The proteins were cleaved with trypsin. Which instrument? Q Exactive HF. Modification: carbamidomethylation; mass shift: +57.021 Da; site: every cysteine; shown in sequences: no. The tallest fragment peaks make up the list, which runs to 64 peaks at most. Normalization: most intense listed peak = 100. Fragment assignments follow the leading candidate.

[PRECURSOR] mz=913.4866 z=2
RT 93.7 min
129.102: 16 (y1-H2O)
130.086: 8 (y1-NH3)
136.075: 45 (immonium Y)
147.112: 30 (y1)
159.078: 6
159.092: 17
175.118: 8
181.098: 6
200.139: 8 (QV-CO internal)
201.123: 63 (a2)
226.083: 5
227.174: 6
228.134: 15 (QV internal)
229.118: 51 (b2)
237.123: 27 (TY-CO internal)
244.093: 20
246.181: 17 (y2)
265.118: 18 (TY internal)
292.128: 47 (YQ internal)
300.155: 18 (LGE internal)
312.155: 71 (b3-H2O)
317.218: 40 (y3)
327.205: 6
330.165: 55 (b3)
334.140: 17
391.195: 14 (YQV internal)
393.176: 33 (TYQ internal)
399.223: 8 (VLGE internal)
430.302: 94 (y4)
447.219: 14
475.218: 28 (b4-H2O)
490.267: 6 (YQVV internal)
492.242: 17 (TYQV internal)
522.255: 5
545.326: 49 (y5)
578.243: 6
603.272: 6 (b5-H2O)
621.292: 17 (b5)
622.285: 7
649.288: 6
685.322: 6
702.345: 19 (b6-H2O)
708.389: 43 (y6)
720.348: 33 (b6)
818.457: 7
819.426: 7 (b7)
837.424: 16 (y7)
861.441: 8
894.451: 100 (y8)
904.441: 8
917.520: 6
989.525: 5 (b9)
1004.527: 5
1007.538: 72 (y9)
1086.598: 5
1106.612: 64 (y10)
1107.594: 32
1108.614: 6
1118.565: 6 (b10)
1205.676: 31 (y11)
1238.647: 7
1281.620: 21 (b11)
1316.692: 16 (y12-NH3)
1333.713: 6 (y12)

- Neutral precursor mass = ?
  Neutral mass = 2 × (m/z − 1.00728) = 1824.959 Da.

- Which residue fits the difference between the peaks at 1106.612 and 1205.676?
  The spacing comes out at 99.064. That corresponds to valine (V), residue mass 99.068.

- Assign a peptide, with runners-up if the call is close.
  DLTYQVVLGEYN[Deamidated]LAVK
How sure: 99%

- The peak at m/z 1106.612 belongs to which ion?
  m/z 1106.612 is identified as y10, representing the last 10 residues (VLGEYNLAVK), charge 1+.